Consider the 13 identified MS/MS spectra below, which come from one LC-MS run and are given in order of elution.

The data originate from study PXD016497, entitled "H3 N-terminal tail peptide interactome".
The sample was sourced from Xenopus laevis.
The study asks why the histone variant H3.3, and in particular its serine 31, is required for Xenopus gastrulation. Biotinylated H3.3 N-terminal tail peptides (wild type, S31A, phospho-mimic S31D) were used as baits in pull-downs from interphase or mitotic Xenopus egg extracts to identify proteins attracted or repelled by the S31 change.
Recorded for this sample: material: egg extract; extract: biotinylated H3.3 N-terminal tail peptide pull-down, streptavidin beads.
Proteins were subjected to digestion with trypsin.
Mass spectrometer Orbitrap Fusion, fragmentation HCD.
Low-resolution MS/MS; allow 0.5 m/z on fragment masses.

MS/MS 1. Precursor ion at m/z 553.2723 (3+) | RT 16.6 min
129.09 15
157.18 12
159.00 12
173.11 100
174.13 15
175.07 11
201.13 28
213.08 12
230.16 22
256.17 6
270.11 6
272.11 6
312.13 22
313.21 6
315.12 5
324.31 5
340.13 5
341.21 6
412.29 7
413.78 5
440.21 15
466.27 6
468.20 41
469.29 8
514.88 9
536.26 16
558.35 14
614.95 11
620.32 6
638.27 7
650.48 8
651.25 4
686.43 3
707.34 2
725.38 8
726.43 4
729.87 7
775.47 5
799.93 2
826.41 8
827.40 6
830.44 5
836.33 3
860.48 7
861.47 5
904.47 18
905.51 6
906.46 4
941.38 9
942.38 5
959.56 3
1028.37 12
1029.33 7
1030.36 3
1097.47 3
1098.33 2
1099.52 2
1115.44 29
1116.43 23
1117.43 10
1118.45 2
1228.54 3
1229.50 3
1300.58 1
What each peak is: y1 (175.07), y3 (466.27), y5 (638.27), y6 (725.38), y7 (826.41), y7^2 (413.78), y8 (941.38), y9 (1028.37), y9^2 (514.88), y10 (1115.44), y10^2 (558.35), y11 (1228.54), y11^2 (614.95), y12^2 (650.48), b2 (201.13), y5-18 (620.32), y6-18 (707.34), y10-18 (1097.47), b3-18 (270.11), b4-18 (341.21), a2 (173.11), y6 isotope (726.43), y7 isotope (827.40), y8 isotope (942.38), y9 isotope (1029.33), y10 isotope (1116.43)
Top candidate: SLSAAISSDTSGDYKR - 99%
Error: -0.3 ppm
Intensity explained: 51%
Organism: Xenopus laevis
Measured neutral mass: 1656.795 Da

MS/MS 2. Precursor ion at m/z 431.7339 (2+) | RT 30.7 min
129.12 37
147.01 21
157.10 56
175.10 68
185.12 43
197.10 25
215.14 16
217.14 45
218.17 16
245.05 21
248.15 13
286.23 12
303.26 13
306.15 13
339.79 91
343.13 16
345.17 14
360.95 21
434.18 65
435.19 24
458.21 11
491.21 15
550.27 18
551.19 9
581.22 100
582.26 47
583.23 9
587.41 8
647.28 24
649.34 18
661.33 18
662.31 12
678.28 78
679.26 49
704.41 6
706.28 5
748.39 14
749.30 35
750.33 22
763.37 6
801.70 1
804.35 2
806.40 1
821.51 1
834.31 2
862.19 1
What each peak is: y1 (175.10), y2 (303.26), y3 (434.18), y4 (581.22), y5 (678.28), y5^2 (339.79), y6 (749.30), b2 (185.12), y5-17 (661.33), a2 (157.10), y3 isotope (435.19), y4 isotope (582.26), y6 isotope (750.33)
Top candidate: LAPFMQR - 99%
Error: +0.2 ppm
Intensity explained: 58%
Measured neutral mass: 861.453 Da

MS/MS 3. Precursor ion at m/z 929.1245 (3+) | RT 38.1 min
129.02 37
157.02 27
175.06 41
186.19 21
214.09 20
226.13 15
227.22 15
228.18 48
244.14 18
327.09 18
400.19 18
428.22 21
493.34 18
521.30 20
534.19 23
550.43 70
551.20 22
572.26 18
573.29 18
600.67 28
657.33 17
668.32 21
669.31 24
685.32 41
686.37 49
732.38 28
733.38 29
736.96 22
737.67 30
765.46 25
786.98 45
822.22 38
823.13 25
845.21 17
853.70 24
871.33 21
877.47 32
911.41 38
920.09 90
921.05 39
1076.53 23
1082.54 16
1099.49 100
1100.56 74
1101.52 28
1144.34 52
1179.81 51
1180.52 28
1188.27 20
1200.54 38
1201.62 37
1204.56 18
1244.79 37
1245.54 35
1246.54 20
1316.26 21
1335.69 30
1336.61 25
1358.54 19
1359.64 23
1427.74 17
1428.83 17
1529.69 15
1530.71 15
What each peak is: y1 (175.06), y9 (1099.49), y9^2 (550.43), y10 (1200.54), y12 (1427.74), y20^2 (1144.34), y21^2 (1179.81), y21^3 (786.98), y23^3 (853.70), y24^3 (877.47), b2 (157.02), b3 (228.18), b5 (428.22), b14 (1358.54), a2 (129.02), y3-17 or a5 (400.19), y10^2 or y15-18^3 (600.67), y9-17 or b12 (1082.54), y9 isotope (1100.56), y12 isotope (1428.83)
Top candidate: GVAAEAGSGHMNYIQVTPQEKEAIER - 90%
Error: +0.6 ppm
Intensity explained: 40%
Measured neutral mass: 2784.352 Da

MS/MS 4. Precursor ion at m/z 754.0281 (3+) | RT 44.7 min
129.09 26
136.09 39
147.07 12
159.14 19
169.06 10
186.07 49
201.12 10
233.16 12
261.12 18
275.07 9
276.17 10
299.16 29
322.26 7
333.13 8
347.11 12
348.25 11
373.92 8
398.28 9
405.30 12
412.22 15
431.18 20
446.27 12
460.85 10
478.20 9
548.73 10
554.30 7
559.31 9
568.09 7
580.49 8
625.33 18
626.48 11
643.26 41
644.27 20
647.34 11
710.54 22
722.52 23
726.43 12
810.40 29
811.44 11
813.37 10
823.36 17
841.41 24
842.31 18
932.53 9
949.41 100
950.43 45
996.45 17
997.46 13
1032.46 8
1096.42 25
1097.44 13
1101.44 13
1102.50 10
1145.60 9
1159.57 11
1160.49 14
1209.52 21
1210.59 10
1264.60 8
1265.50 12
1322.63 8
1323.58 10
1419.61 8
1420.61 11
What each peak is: y1 (147.07), y3 (431.18), y5 (647.34), y6 (810.40), y7 (996.45), y8 (1159.57), y8^2 (580.49), y9 (1322.63), y10 (1419.61), y10^2 (710.54), b5 (643.26), b5^2 (322.26), b7 (841.41), b9 (1101.44), b10 (1264.60), b5-18 (625.33), b7-18 (823.36), b8-18^2 (460.85), a7 (813.37), a1 or y1-18 (129.09), Y immonium (136.09), W immonium (159.14), b5 isotope (644.27), y6 isotope (811.44), y7 isotope (997.46), b9 isotope (1102.50)
Top candidate: REEIDPTPYYWYTDQRK - 99%
Error: +1.2 ppm
Intensity explained: 41%
Measured neutral mass: 2259.062 Da

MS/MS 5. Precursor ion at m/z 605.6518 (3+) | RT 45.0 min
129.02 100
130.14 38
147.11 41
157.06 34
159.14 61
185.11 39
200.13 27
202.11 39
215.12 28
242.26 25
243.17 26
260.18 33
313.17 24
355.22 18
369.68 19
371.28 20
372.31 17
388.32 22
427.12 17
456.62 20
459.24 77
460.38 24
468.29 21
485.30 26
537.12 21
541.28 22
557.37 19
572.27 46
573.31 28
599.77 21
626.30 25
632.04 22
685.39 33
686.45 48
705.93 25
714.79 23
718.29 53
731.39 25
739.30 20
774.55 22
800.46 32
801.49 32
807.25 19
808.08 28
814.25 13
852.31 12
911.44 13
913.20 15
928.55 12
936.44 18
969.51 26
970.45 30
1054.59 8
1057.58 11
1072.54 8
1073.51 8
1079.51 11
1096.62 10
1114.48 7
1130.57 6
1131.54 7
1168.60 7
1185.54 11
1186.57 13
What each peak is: y1 (147.11), y2 (260.18), y3 (388.32), y4 (459.24), y5 (572.27), y6 (685.39), y7 (800.46), y8 (928.55), y10 (1185.54), b2 (202.11), b9 (1130.57), y1-18 (129.02), y2-18 (242.26), y2-17 (243.17), y10-17 (1168.60), b12^2 or y12^2 (714.79), p-18^3 (599.77), W immonium (159.14), y4 isotope (460.38)
Top candidate: SNWNKEQQDLIAQIK - 99%
Error: +0.7 ppm
Intensity explained: 40%
Measured neutral mass: 1813.934 Da

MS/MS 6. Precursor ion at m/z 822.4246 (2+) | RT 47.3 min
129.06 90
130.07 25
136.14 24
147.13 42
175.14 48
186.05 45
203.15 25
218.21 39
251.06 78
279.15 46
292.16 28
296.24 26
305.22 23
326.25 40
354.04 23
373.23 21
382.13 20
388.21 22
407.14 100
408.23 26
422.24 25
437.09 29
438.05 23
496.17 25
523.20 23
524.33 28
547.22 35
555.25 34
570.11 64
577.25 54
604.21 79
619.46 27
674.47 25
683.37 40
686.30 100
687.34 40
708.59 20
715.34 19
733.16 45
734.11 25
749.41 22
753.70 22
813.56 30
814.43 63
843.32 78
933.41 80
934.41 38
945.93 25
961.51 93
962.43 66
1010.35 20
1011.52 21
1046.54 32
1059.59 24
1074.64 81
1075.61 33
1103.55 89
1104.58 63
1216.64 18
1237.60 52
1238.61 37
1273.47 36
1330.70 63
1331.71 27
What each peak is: y1 (147.13), y2 (218.21), y3 (305.22), y7 (686.30), y8 (814.43), y9 (961.51), y10 (1074.64), y11 (1237.60), y11^2 (619.46), b2 (279.15), b3 (407.14), b4 (570.11), b5 (683.37), b13^2 (749.41), y1-18 (129.06), y12-18^2 (674.47), a2 (251.06), p-18^2 (813.56), Y immonium (136.14), b3 isotope (408.23), y7 isotope (687.34), y9 isotope (962.43), y10 isotope (1075.61), y11 isotope (1238.61)
Top candidate: DYQYIFKPVNASAK - 99%
Error: -0.5 ppm
Intensity explained: 47%
Measured neutral mass: 1642.835 Da

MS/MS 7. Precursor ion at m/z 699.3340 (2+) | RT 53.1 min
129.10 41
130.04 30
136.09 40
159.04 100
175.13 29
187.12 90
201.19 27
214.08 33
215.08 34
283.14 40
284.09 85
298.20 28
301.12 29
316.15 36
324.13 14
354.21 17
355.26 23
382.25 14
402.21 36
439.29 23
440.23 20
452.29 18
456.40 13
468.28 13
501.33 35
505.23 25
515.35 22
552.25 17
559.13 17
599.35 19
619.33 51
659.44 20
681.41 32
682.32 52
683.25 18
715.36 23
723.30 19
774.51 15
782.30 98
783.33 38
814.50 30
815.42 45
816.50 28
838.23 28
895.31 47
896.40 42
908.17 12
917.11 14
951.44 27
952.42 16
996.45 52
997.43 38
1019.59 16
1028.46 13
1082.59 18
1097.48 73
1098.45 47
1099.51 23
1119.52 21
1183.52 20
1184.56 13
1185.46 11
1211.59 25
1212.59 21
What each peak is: y1 (175.13), y4 (505.23), y5 (619.33), y6 (782.30), y7 (895.31), y8 (996.45), y9 (1097.48), y10 (1211.59), b2 (301.12), b3 (402.21), y7-18^2 (439.29), b2-18 (283.14), b2-17 (284.09), Y immonium (136.09), y6 isotope (783.33), y8 isotope (997.43), y9 isotope (1098.45), y10 isotope (1212.59)
Top candidate: WNTTLYNGSWR - 99%
Error: +0.8 ppm
Intensity explained: 40%
Organism: Xenopus laevis
Measured neutral mass: 1396.653 Da

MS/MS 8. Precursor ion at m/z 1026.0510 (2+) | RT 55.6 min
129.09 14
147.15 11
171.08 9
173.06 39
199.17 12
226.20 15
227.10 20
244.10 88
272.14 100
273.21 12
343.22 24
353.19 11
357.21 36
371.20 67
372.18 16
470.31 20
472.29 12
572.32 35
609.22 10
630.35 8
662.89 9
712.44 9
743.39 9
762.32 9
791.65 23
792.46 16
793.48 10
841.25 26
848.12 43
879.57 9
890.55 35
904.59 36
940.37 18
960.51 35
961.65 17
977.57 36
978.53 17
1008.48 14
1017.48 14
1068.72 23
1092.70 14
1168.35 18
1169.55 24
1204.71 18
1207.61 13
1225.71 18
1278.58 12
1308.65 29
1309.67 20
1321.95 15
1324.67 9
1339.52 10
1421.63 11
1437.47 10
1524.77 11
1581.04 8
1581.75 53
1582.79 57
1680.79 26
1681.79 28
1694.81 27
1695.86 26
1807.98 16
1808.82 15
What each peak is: y1 (147.15), y3 (357.21), y4 (472.29), y5 (609.22), y8 (977.57), y9 (1092.70), y10 (1207.61), y11 (1308.65), y12 (1421.63), y13 (1524.77), y14 (1581.75), y14^2 (791.65), y15 (1680.79), y15^2 (841.25), y16^2 (890.55), b2 (173.06), b3 (272.14), b4 (371.20), b5 (470.31), b7 (630.35), b8 (743.39), b16 (1694.81), b16^2 (848.12), b17 (1807.98), b17^2 (904.59), y1-18 (129.09), y2-18 (226.20), y2-17 (227.10), y8-17 (960.51), b4-18 (353.19), a4 (343.22), y2 or a3 (244.10), b4 isotope (372.18), y8-17 isotope (961.65), y8 isotope (978.53), y11 isotope (1309.67), y14 isotope (1582.79), y15 isotope (1681.79), b16 isotope (1695.86), b17 isotope (1808.82)
Top candidate: TAVVVGCITDDVRIHDIPK - 99%
Error: -0.3 ppm
Intensity explained: 76%
Measured neutral mass: 2050.087 Da

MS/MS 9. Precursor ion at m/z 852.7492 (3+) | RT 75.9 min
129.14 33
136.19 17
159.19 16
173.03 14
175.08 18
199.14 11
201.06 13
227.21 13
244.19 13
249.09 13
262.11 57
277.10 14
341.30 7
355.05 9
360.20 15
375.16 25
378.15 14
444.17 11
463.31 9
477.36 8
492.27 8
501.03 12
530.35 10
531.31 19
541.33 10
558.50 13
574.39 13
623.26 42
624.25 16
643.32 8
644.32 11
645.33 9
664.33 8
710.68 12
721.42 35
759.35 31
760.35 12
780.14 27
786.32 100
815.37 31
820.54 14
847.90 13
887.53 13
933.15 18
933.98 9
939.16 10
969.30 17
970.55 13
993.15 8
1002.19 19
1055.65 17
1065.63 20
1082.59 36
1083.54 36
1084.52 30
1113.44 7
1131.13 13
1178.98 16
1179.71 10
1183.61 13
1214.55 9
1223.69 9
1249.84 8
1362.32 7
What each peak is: y1 (175.08), y5 (531.31), y6 (644.32), y7 (759.35), y8 (887.53), y9^2 (501.03), y10^2 (558.50), y11^2 (623.26), y16^2 (933.15), y18^2 (1065.63), y20^2 (1178.98), y20^3 (786.32), y21^3 (815.37), b2 (201.06), b12^2 (721.42), a6 (664.33), a2 or y3^2 (173.03), W immonium (159.19), y7 isotope (760.35)
Top candidate: LSPEQHWDFTAEDLKDLGEIGR - 99%
Error: -1.4 ppm
Intensity explained: 39%
Measured neutral mass: 2555.226 Da

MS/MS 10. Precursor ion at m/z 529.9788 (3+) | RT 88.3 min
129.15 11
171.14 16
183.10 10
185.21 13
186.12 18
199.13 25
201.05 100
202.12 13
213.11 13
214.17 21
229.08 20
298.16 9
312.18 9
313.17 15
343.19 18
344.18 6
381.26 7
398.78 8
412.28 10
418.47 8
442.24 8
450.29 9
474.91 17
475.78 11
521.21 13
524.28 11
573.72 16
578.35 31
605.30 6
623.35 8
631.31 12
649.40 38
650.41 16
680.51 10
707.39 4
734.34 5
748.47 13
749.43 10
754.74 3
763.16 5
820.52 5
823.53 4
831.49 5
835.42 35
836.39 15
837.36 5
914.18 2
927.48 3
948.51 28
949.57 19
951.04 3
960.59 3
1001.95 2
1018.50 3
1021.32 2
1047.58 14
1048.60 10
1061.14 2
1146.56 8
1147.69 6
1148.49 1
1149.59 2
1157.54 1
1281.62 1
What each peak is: y3 (450.29), y4 (521.21), y5 (578.35), y6 (649.40), y7 (748.47), y8 (835.42), y8^2 (418.47), y9 (948.51), y9^2 (474.91), y10 (1047.58), y11 (1146.56), y11^2 (573.72), y13^2 (680.51), b2 (229.08), b3 (343.19), b4 (442.24), y1-18 (129.15), y6-18 (631.31), a2 (201.05), y6 isotope (650.41), y8 isotope (836.39), y9 isotope (949.57), y10 isotope (1048.60), y11 isotope (1147.69)
Top candidate: DLNVVVLSVAGAFRK - 99%
Error: +0.1 ppm
Intensity explained: 61%
Measured neutral mass: 1586.915 Da

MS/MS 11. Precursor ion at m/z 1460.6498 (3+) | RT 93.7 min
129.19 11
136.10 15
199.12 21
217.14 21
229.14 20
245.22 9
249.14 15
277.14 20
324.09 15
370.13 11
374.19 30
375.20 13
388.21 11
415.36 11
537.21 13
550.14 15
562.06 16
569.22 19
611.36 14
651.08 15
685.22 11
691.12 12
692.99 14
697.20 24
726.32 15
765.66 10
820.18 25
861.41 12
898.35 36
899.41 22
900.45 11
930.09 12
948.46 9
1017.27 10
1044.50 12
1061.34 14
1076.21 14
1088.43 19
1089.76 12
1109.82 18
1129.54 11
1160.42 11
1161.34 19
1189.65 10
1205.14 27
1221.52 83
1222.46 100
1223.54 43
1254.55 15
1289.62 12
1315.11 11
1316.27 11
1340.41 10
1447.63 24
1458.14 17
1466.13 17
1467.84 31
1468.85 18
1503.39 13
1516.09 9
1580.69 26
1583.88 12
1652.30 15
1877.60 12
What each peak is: y2 (249.14), y7 (898.35), y10 (1221.52), y12 (1447.63), b2 (217.14), b5 (562.06), b6 (691.12), b7 (820.18), b8 (948.46), b9 (1061.34), b10 (1160.42), b11 (1289.62), b27^2 (1516.09), b28^2 (1580.69), b35^3 (1340.41), y20-18^2 (1222.46), b2-18 (199.12), b26-18^2 (1458.14), Y immonium (136.10), y7 isotope (899.41)
Top candidate: DTSEEEEQLVEPVAAHGPKIEEEEQEPEPPEPFEYIDD - 90%
Error: -0.3 ppm
Intensity explained: 42%
Measured neutral mass: 4378.928 Da

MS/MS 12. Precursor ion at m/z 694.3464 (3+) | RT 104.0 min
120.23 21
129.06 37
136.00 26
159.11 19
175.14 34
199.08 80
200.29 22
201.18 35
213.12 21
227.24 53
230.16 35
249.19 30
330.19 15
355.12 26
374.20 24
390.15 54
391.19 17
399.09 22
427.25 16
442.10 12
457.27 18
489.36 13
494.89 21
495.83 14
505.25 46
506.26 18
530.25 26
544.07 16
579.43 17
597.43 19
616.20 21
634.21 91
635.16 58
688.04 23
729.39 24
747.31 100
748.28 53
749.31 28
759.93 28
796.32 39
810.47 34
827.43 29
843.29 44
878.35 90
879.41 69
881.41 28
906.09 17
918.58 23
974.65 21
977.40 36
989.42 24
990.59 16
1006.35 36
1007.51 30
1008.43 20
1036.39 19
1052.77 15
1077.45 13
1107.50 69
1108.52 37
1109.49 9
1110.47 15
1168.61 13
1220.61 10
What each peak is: y1 (175.14), y3 (390.15), y4 (505.25), y5 (634.21), y6 (747.31), y6^2 (374.20), y7 (878.35), y8 (1006.35), y9 (1107.50), y10 (1220.61), b2 (227.24), b4 (427.25), y5-18 (616.20), y6-18 (729.39), y8-17 (989.42), a2 (199.08), y3 isotope (391.19), y4 isotope (506.26), y6 isotope (748.28), y8-17 isotope (990.59), y9 isotope (1108.52)
Top candidate: IIAEFEGTITQMLEDSQR - 99%
Error: +1.3 ppm
Intensity explained: 46%
Organism: Xenopus laevis
Measured neutral mass: 2080.017 Da

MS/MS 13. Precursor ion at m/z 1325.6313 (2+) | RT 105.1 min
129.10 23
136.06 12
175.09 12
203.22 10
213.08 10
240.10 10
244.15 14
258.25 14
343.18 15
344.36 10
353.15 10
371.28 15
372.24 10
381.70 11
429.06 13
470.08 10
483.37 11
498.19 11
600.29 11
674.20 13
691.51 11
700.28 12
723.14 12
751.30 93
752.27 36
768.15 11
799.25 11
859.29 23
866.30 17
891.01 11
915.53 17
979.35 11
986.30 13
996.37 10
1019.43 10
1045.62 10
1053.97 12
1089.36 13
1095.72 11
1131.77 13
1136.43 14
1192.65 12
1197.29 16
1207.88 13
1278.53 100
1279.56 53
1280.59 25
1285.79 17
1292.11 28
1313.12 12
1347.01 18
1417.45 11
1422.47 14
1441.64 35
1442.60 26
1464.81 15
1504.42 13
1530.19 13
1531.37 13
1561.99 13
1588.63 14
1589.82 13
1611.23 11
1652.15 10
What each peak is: y1 (175.09), y6 (751.30), y7 (866.30), y11 (1278.53), y12 (1441.64), y13 (1588.63), y20^2 (1197.29), b3 (258.25), b4 (371.28), b5 (470.08), b9 (915.53), b3-18 (240.10), b4-18 (353.15), b10-17 (1045.62), b11-17 (1192.65), a4 or y3-17 (343.18), Y immonium (136.06), y6 isotope (752.27), y11 isotope (1279.56), y12 isotope (1442.60), y13 isotope (1589.82)
Top candidate: GLSLVQTTDFFYPSVEDPYMQGR - 90%
Error: +2.2 ppm
Intensity explained: 49%
Organism: Xenopus laevis
Measured neutral mass: 2649.248 Da